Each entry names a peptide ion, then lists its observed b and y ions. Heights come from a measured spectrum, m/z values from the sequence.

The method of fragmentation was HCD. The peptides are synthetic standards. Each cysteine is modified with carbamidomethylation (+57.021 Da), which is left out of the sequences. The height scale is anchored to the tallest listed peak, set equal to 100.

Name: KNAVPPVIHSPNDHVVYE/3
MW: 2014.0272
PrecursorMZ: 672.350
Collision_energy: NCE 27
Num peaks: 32
148.060 25 y1+
243.145 11 b2+
255.655 2 b5++
304.182 6 b6++
311.124 94 y2+
314.182 5 b3+
353.716 2 b7++
410.192 14 y3+
413.251 48 b4+
478.787 31 b9++
509.261 2 y4+
510.303 10 b5+
522.303 31 b10++
598.770 15 y10++
627.851 4 b12++
646.320 6 y5+
655.312 9 y11++
685.365 41 b13++
706.425 27 b7+
753.373 4 y13++
753.894 75 b14++
801.899 100 y14++
803.428 48 b15++
819.509 37 b8+
851.433 7 y15++
852.963 58 b16++
886.952 5 y16++
934.494 7 b17++
943.973 14 y17++
972.442 21 y8+
1059.474 20 y9+
1196.533 10 y10+

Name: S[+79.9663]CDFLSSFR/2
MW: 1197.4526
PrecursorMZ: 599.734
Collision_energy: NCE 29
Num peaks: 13
175.119 8 y1+
305.171 2 y5++
322.187 6 y2+
328.036 3 b2+
378.706 2 y6++
409.219 19 y3+
443.063 7 b3+
496.251 80 y4+
590.132 2 b4+
609.336 61 y5+
756.404 100 y6+
871.431 37 y7+
1031.462 4 y8+

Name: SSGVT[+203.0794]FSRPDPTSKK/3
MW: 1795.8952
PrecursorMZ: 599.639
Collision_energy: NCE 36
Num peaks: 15
147.113 20 y1+
175.071 10 b2+
232.093 25 b3+
275.208 18 y2+
331.161 8 b4+
362.240 19 y3+
463.287 4 y4+
508.280 2 y9++
560.340 100 y5+
581.814 5 y10++
733.878 5 y11++
772.420 8 y7+
928.521 1 y8+
1015.553 8 y9+
1162.621 9 y10+

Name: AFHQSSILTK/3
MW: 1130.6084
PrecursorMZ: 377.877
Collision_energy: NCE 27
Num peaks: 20
147.113 58 y1+
181.126 8 y3++
219.113 3 b2+
237.668 7 y4++
248.160 84 y2+
286.135 7 b5++
329.651 2 b6++
356.172 18 b3+
361.245 100 y3+
457.259 37 y8++
474.329 29 y4+
484.230 15 b4+
530.793 28 y9++
561.361 15 y5+
571.262 11 b5+
648.393 12 y6+
658.294 28 b6+
771.378 3 b7+
776.451 19 y7+
913.510 2 y8+

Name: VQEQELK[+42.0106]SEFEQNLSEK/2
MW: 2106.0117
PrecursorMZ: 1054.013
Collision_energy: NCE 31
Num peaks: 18
147.113 9 y1+
228.134 49 b2+
357.177 21 b3+
363.187 35 y3+
476.271 19 y4+
485.235 11 b4+
590.314 29 y5+
614.278 16 b5+
718.373 20 y6+
727.362 4 b6+
847.416 23 y7+
897.468 10 b7+
994.484 33 y8+
1123.527 20 y9+
1210.559 100 y10+
1380.664 44 y11+
1493.748 26 y12+
1622.791 13 y13+

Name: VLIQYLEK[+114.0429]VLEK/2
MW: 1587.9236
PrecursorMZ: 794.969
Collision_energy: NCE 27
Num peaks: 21
147.113 14 y1+
213.160 73 b2+
276.155 16 y2+
326.244 22 b3+
389.239 16 y3+
454.302 15 b4+
488.308 10 y4+
617.366 15 b5+
632.351 21 y9++
688.893 74 y10++
730.450 24 b6+
745.435 16 y11++
859.492 47 b7+
972.572 58 y7+
1101.630 9 b8+
1135.636 100 y8+
1200.699 7 b9+
1263.694 68 y9+
1313.783 8 b10+
1376.778 26 y10+
1442.825 6 b11+

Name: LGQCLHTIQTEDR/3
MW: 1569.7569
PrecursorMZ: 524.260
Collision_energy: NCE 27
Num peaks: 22
171.113 13 b2+
175.119 5 y1+
290.146 6 y2+
299.171 4 b3+
324.651 1 y5++
355.176 2 b6++
405.700 4 b7++
419.188 2 y3+
459.202 2 b4+
500.246 9 y8++
520.236 11 y4+
526.271 2 b9++
556.788 5 y9++
636.804 26 y10++
648.295 14 y5+
700.833 16 y11++
709.345 1 b6+
729.344 100 y12++
761.379 5 y6+
810.393 2 b7+
862.427 6 y7+
999.485 4 y8+

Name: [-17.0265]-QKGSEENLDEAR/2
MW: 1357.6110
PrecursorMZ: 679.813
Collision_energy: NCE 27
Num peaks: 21
175.119 32 y1+
240.134 75 b2+
246.156 49 y2+
297.156 21 b3+
375.199 87 y3+
384.188 26 b4+
490.226 88 y4+
513.230 41 b5+
560.249 7 y10++
603.310 70 y5+
642.273 34 b6+
717.353 99 y6+
756.316 19 b7+
846.395 100 y7+
869.400 16 b8+
975.438 49 y8+
984.427 44 b9+
1062.470 29 y9+
1113.469 13 b10+
1119.491 90 y10+
1184.507 6 b11+

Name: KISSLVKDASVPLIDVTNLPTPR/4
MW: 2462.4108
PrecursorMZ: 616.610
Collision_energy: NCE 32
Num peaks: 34
175.119 3 y1+
235.640 12 y4++
242.186 3 b2+
272.172 9 y2+
292.182 2 y5++
373.219 4 y3+
409.243 3 b12+++
436.266 1 b8++
470.272 100 y4+
471.785 2 b9++
484.633 1 b14+++
515.301 3 b10++
529.334 3 b5+
564.835 28 b11++
583.356 13 y5+
589.680 3 b17+++
613.361 9 b12++
628.403 11 b6+
668.385 1 y12++
669.903 25 b13++
697.399 24 y6+
726.445 7 b14++
756.498 1 b7+
783.959 30 b15++
798.447 22 y7+
833.493 3 b16++
884.017 1 b17++
897.515 4 y8+
941.038 2 b18++
942.562 2 b9+
1012.542 9 y9+
1029.594 1 b10+
1125.626 2 y10+
1128.662 11 b11+

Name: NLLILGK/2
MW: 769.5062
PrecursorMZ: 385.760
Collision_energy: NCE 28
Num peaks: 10
147.113 6 y1+
204.134 41 y2+
228.134 25 b2+
272.197 2 y5++
317.218 58 y3+
328.739 2 y6++
341.218 13 b3+
430.302 56 y4+
543.386 100 y5+
656.471 9 y6+

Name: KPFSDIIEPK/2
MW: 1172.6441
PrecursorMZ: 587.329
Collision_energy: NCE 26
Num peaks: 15
147.113 3 y1+
226.155 23 b2+
244.166 100 y2+
373.208 7 y3+
486.292 3 y4+
514.277 3 b9++
523.282 51 y9++
575.282 7 b5+
599.376 8 y5+
688.366 5 b6+
714.403 3 y6+
801.435 19 y7+
930.493 59 b8+
948.504 19 y8+
1045.556 46 y9+

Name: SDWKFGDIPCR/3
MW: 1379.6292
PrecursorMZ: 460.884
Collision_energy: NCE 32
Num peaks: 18
175.119 15 y1+
203.066 10 b2+
216.605 25 y3++
335.150 16 y2+
389.146 5 b3+
432.202 100 y3+
496.753 6 y8++
517.241 1 b4+
545.286 15 y4+
589.792 2 y9++
647.306 1 y10++
660.313 3 y5+
664.309 4 b5+
717.335 10 y6+
721.330 2 b6+
836.357 17 b7+
864.403 26 y7+
992.498 2 y8+

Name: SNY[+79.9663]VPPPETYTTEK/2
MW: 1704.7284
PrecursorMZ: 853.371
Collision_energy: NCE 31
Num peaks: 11
147.113 1 y1+
202.082 14 b2+
445.112 88 b3+
484.732 1 y8++
533.259 5 y9++
544.180 15 b4+
581.785 10 y10++
968.457 7 y8+
1065.510 19 y9+
1162.563 100 y10+
1261.631 3 y11+